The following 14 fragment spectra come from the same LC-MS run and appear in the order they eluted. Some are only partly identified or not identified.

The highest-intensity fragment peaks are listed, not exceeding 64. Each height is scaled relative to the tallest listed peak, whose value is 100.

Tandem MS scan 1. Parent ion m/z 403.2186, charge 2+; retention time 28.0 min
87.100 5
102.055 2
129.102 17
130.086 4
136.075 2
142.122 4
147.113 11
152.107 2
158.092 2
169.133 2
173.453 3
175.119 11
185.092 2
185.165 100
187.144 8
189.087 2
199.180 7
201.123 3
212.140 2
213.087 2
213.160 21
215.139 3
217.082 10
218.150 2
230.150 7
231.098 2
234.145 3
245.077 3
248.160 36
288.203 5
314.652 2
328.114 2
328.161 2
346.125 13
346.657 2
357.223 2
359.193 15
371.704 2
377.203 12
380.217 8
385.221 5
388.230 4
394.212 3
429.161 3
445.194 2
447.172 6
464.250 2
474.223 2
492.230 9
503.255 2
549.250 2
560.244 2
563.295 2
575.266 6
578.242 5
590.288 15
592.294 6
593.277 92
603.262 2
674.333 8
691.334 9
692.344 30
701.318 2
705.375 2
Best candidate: IVTDETK
Probability: 98%
Runners-up: none
Mods: none; Precursor neutral mass: 804.423 Da
Marked peaks: 147.113 = y1, 248.160 = y2, 377.203 = y3, 492.230 = y4, 593.277 = y5, 692.344 = y6, 213.160 = b2, 129.102 = y1-H2O, 130.086 = y1-NH3, 230.150 = y2-H2O, 359.193 = y3-H2O, 474.223 = y4-H2O, 575.266 = y5-H2O, 674.333 = y6-H2O, 185.165 = a2, 394.212 = parent-H2O^2, 189.087 = internal TD-CO, 201.123 = internal VT, 213.087 = internal ET-H2O, 217.082 = internal TD, 231.098 = internal ET, 245.077 = internal DE, 328.114 = internal TDE-H2O, 346.125 = internal TDE, 445.194 = internal VTDE, 447.172 = internal TDET, 102.055 = imm. E

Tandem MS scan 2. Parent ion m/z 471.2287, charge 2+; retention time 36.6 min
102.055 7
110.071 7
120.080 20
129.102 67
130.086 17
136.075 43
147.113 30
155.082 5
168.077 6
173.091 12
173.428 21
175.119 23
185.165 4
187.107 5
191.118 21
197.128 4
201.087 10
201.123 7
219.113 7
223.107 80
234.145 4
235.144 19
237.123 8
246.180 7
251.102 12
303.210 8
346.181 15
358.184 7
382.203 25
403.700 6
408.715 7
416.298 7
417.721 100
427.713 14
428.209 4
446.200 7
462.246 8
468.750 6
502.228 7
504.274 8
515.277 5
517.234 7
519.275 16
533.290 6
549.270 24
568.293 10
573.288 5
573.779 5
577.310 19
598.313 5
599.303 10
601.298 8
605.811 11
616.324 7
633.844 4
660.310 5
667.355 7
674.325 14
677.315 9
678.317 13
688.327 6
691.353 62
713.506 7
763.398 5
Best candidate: SYNC[+58.0055]LKR
Probability: 90%
Runners-up: none
Precursor neutral mass: 940.443 Da
Marked peaks: 175.119 = y1, 303.210 = y2, 416.298 = y3, 577.310 = y4, 691.353 = y5, 346.181 = y5^2, 427.713 = y6^2, 251.102 = b2, 674.325 = y5-NH3, 223.107 = a2, 136.075 = imm. Y

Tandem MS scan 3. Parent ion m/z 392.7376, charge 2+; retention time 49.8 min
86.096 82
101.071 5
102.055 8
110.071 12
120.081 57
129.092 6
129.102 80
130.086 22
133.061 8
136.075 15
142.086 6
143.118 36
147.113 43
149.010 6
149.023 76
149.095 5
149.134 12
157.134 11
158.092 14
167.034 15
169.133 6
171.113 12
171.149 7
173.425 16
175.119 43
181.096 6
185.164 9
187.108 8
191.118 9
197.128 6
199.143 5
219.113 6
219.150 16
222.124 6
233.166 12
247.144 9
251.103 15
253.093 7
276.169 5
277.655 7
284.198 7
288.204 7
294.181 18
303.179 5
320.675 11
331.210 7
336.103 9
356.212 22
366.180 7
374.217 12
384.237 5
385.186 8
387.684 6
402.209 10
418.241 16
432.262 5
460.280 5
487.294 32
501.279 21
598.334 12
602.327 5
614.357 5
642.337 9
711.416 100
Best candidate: not identified
Precursor neutral mass: 783.461 Da

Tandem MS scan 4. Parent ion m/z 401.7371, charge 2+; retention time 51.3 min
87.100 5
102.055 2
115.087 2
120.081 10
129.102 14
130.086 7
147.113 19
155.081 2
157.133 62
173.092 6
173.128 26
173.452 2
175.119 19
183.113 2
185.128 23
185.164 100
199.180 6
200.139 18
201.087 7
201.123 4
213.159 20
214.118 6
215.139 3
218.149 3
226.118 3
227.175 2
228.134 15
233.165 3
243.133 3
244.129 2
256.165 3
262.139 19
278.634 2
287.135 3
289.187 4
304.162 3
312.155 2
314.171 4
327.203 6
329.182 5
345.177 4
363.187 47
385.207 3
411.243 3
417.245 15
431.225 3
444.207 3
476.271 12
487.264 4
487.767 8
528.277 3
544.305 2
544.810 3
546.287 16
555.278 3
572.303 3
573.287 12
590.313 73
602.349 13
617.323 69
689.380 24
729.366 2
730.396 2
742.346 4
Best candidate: LVNITDK
Probability: 98%
Runners-up: none
Mods: none; From protein: Amino acid carrier protein (agcS, C0D7L7); Precursor neutral mass: 801.460 Da
Marked peaks: 147.113 = y1, 262.139 = y2, 363.187 = y3, 476.271 = y4, 590.313 = y5, 689.380 = y6, 213.159 = b2, 327.203 = b3, 129.102 = y1-H2O, 130.086 = y1-NH3, 244.129 = y2-H2O, 345.177 = y3-H2O, 572.303 = y5-H2O, 573.287 = y5-NH3, 185.164 = a2, 200.139 = internal NI-CO, 214.118 = internal VN, 215.139 = internal IT, 228.134 = internal NI, 329.182 = internal NIT, 444.207 = internal NITD
Looks chimeric with: ALAEIER (2+, m/z 401.23): 175.119 = y1, 185.128 = b2, 256.165 = b3, 304.162 = y2, 385.207 = b4, 417.245 = y3, 546.287 = y4, 617.323 = y5

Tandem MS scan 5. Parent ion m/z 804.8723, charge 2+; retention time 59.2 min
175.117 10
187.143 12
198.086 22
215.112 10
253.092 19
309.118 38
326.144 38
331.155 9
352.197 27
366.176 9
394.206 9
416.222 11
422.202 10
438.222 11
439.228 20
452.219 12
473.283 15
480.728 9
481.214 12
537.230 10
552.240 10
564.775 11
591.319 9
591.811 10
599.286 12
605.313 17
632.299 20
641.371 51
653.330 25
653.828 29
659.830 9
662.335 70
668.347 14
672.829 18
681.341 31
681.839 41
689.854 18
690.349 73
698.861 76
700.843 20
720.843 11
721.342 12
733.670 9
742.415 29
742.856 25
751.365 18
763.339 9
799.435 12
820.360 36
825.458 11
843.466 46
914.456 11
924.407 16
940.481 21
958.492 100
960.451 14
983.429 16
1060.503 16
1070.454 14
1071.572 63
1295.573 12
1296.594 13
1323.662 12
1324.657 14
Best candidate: unidentified
Precursor neutral mass: 1607.730 Da

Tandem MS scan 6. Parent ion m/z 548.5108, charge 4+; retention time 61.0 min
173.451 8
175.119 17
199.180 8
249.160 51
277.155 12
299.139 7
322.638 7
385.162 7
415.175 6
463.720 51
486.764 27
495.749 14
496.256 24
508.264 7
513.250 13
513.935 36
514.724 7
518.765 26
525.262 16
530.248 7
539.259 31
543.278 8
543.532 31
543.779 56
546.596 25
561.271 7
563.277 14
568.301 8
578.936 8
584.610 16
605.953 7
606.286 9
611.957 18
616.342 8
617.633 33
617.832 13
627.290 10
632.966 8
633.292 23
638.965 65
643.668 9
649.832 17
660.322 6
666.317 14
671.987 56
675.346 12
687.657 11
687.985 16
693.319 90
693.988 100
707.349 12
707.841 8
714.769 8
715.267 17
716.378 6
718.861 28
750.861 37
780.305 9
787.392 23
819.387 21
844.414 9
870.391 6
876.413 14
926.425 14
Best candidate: IYYNHSDYVGGM(+15.99)RETTLR
Probability: 98%
Runners-up: none
Mods: oxidation on M12; Precursor neutral mass: 2190.014 Da
Marked peaks: 175.119 = y1, 518.765 = y9^2, 568.301 = y10^2, 649.832 = y11^2, 707.349 = y12^2, 750.861 = y13^2, 819.387 = y14^2, 546.596 = y14^3, 876.413 = y15^2, 584.610 = y15^3, 638.965 = y16^3, 693.319 = y17^3, 277.155 = b2, 486.764 = y9-CH4SO^2, 617.832 = y11-CH4SO^2, 675.346 = y12-CH4SO^2, 718.861 = y13-CH4SO^2, 787.392 = y14-CH4SO^2, 844.414 = y15-CH4SO^2, 249.160 = a2, 415.175 = internal YNH

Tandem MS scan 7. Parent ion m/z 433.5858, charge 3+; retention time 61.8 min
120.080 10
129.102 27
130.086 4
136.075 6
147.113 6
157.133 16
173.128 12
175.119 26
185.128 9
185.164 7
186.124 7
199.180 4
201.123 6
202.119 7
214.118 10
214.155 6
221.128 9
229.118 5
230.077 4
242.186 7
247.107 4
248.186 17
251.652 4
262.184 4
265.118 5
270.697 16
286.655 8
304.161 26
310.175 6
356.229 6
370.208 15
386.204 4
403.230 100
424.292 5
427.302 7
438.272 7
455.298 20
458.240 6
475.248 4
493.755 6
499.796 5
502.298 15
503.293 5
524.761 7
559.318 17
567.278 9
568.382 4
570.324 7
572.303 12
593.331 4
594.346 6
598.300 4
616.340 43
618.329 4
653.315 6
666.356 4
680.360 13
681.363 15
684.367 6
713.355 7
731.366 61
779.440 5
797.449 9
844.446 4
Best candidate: LAGQTVLEAQLR
Probability: 60%
Runners-up: none
Precursor neutral mass: 1297.736 Da
Marked peaks: 175.119 = y1, 616.340 = y5, 593.331 = y11^2, 185.128 = b2, 370.208 = b4, 570.324 = b6, 157.133 = a2, 214.155 = a3

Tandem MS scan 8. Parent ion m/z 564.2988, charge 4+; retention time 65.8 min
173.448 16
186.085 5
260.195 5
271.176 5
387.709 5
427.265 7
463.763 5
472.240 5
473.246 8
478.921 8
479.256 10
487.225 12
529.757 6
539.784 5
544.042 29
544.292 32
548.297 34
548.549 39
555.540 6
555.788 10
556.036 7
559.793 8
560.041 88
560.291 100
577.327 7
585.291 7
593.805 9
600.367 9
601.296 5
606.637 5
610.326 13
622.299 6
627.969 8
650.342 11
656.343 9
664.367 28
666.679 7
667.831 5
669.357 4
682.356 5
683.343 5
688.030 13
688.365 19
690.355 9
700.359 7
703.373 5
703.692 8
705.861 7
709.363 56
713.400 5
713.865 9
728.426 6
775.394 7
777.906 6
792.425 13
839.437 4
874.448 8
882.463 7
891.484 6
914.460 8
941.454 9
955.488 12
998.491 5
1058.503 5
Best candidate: unassigned
Precursor neutral mass: 2253.166 Da

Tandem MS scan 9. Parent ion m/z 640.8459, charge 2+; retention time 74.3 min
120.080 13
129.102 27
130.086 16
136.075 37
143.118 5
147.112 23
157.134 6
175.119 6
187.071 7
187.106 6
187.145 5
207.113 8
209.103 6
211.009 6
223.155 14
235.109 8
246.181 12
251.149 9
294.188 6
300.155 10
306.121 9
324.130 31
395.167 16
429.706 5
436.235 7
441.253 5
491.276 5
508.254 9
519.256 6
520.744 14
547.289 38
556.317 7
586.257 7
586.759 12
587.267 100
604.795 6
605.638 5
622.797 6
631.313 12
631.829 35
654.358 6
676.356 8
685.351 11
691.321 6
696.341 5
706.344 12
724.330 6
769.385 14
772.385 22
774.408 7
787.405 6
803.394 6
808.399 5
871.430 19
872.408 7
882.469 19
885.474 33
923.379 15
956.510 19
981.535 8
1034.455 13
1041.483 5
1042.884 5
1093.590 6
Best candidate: EGIVLDHIEAGK
Probability: 90%
Runners-up: none
Mods: none; Precursor neutral mass: 1279.677 Da
Marked peaks: 147.112 = y1, 654.358 = y6, 769.385 = y7, 882.469 = y8, 981.535 = y9, 491.276 = y9^2, 187.071 = b2, 300.155 = b3, 129.102 = y1-H2O, 130.086 = y1-NH3, 187.106 = y2-NH3
Looks chimeric with: ADHALSEFYVK (2+, m/z 640.32): 246.181 = y2, 324.130 = b3, 395.167 = b4, 508.254 = b5, 556.317 = y4, 685.351 = y5, 724.330 = b7, 772.385 = y6, 885.474 = y7, 956.510 = y8, 1034.455 = b9

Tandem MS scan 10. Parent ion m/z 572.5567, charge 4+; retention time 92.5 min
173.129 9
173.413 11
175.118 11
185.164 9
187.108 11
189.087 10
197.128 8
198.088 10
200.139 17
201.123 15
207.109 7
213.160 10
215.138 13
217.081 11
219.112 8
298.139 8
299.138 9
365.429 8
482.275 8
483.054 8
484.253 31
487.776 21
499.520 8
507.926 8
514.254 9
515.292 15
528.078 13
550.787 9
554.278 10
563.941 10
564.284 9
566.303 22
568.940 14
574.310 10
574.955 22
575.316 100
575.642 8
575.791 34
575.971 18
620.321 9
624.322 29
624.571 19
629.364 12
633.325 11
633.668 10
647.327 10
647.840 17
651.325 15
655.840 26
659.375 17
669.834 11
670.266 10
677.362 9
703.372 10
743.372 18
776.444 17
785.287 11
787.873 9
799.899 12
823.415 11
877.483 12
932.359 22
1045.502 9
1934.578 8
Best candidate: unidentified
Precursor neutral mass: 2286.198 Da

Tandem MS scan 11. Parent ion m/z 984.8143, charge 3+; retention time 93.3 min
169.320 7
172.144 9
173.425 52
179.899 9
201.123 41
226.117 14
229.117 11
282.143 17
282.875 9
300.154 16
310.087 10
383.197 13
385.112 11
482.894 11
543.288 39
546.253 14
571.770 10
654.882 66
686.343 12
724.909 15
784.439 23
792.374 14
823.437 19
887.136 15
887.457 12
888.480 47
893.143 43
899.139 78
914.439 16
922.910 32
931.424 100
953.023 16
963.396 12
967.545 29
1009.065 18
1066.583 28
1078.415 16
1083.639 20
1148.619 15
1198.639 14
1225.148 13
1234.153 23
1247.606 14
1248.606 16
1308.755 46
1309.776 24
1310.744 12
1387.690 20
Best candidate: unidentified
Precursor neutral mass: 2951.421 Da

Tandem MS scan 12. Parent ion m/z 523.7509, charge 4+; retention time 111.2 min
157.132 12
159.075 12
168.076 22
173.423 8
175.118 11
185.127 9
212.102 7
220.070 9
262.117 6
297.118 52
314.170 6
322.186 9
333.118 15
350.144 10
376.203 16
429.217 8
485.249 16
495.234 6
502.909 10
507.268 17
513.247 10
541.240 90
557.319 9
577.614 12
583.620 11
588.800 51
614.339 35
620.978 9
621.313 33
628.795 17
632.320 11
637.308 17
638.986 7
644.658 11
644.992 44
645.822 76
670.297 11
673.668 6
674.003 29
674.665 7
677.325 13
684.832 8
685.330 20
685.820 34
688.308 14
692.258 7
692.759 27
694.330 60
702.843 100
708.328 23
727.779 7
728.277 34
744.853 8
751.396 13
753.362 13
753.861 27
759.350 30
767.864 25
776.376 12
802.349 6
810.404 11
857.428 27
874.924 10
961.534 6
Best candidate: unassigned
Precursor neutral mass: 2090.974 Da

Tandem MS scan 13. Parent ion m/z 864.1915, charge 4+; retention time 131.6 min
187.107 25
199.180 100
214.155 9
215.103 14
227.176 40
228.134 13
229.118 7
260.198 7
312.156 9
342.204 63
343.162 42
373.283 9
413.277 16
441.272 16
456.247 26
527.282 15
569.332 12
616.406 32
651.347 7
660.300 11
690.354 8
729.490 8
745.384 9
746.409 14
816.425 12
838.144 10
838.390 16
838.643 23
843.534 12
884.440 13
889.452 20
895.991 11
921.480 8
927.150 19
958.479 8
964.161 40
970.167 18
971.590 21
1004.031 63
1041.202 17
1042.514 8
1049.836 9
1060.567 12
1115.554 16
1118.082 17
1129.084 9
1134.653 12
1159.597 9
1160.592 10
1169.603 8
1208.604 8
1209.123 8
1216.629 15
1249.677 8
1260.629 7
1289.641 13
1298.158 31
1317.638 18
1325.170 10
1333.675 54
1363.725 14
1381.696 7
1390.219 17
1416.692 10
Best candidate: unidentified
Precursor neutral mass: 3452.737 Da

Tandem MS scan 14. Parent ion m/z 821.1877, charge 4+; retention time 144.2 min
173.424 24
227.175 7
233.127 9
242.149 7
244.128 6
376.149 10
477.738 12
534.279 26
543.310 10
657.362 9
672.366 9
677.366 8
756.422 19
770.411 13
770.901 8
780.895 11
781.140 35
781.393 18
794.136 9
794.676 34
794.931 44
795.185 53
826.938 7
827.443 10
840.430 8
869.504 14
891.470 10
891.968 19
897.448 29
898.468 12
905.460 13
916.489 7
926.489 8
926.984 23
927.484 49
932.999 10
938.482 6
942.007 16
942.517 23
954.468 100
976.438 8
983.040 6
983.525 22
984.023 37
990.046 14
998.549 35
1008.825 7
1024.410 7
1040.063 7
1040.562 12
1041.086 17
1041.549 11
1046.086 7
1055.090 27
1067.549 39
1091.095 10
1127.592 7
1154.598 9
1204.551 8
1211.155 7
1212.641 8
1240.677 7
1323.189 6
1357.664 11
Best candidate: unassigned
Precursor neutral mass: 3280.722 Da

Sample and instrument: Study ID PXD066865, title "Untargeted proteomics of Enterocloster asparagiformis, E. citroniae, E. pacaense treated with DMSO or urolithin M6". Study of urolithin metabolism by gut Enterocloster species. Cultures of E. asparagiformis, E. citroniae and E. pacaense were treated with urolithin M6 or DMSO vehicle, and untargeted proteomics was used to find proteins induced by the urolithin, leading to a 10-hydroxy urolithin dehydroxylase operon (uxd). Conditions of this sample: material: cell lysate; treatment: vehicle (DMSO); time: 4 h. The proteins underwent trypsin digestion. The mass spectrometer was Orbitrap Fusion.